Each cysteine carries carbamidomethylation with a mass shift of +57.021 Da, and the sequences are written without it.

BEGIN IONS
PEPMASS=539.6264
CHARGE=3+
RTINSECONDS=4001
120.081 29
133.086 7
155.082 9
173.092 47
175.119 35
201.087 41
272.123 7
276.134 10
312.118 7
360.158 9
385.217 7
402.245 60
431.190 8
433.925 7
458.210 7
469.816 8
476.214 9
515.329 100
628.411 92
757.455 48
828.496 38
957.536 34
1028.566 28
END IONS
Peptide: AEAGFLAEAELLNLR
ID confidence: 99%
Modifications: none
Calculated mass: 1615.8570 Da
Precursor mass error: +0.2 ppm
Matched intensity: 91%
Bond coverage: 11 of 14
From protein: Transketolase (TKT, P29401)
Species: Homo sapiens
Order taken from the database: A1-E2, G4-F5, N13-L14
Peaks accounted for:
- 175.119: y1
- 402.245: y3
- 515.329: y4
- 628.411: y5
- 757.455: y6
- 828.496: y7
- 957.536: y8
- 1028.566: y9
- 201.087: b2
- 272.123: b3
- 476.214: b5
- 385.217: y3-NH3
- 173.092: a2
- 276.134: internal-AGF
- 120.081: immonium F

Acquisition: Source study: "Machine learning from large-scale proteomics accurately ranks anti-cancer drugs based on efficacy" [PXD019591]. Sample source (organism): Homo sapiens. enzyme=trypsin. Measurements were performed with Q Exactive Plus as the instrument.